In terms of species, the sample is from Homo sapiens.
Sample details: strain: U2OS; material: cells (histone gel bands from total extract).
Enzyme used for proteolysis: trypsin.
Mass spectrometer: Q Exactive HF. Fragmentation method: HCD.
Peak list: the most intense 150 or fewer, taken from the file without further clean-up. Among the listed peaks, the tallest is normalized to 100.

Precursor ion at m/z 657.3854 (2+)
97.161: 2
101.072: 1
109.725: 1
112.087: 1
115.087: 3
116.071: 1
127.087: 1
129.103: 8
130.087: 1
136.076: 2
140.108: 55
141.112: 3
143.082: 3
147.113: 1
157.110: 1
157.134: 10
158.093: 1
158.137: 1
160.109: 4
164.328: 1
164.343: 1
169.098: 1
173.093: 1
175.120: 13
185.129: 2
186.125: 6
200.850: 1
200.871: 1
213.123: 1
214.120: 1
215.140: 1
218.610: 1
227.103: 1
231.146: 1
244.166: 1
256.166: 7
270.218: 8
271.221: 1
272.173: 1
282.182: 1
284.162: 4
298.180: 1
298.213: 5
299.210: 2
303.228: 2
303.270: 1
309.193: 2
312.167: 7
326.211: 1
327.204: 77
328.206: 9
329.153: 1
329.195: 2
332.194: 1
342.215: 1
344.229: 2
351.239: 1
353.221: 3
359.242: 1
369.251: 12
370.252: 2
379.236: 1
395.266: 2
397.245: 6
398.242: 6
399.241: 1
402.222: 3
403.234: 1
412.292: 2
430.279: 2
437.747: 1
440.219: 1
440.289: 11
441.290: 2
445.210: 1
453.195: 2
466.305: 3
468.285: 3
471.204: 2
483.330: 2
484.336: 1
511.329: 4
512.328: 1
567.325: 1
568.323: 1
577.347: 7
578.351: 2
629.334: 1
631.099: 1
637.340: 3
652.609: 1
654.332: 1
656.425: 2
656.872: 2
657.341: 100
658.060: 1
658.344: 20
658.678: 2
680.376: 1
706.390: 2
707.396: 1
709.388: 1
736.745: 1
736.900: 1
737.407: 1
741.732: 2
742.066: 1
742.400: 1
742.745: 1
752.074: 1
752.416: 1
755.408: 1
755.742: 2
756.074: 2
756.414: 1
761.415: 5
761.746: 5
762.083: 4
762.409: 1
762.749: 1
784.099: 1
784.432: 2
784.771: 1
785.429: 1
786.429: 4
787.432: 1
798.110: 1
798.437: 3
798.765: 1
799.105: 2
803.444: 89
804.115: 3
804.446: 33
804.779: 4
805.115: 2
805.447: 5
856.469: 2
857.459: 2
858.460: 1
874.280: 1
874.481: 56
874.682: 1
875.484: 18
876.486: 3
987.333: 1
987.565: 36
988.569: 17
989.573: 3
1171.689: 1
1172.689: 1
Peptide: AAK[+56.0262]LAPEFAK[+56.0262]R (90%)
PTMs: propionylation on K3 and propionylation on K10
Elemental formula: C61H100N16O16
Theoretical neutral mass: 1312.7503 Da
Precursor error: +4.5 ppm
Protein match: Peroxiredoxin-6 (PRDX6, P30041)
Residues: 54-64
Taxon: Homo sapiens
Measured neutral mass: 1312.756 Da
Fragment ions:
175.12 → y1
359.24 → y2
430.28 → y3
577.35 → y4
706.39 → y5
803.44 → y6
402.22 → y6++
874.48 → y7
437.75 → y7++
987.57 → y8
1171.69 → y9
143.08 → b2
327.20 → b3
440.29 → b4
511.33 → b5
256.17 → b5++
157.11 → y1-H2O
158.09 → y1-NH3
342.22 → y2-NH3
856.47 → y7-H2O
857.46 → y7-NH3
309.19 → b3-H2O
115.09 → a2
299.21 → a3
412.29 → a4
483.33 → a5
157.13 → LA-CO internal
169.10 → AP internal
185.13 → LA internal
227.10 → PE internal
270.22 → K[+56.0262]L-CO internal
282.18 → LAP internal
298.21 → K[+56.0262]L internal
369.25 → AK[+56.0262]L internal
403.23 → FAK[+56.0262] internal
445.21 → APEF internal
466.31 → K[+56.0262]LAP internal
629.33 → PEFAK[+56.0262] internal
112.09 → imm. R-NH3
158.14 → LA-CO internal isotope
271.22 → K[+56.0262]L-CO internal isotope
328.21 → b3 isotope
370.25 → AK[+56.0262]L internal isotope
441.29 → b4 isotope
484.34 → a5 isotope
512.33 → b5 isotope
578.35 → y4 isotope
707.40 → y5 isotope
804.45 → y6 isotope
805.45 → y6 2nd isotope
858.46 → y7-NH3 isotope
875.48 → y7 isotope
876.49 → y7 2nd isotope
988.57 → y8 isotope
989.57 → y8 2nd isotope
1172.69 → y9 isotope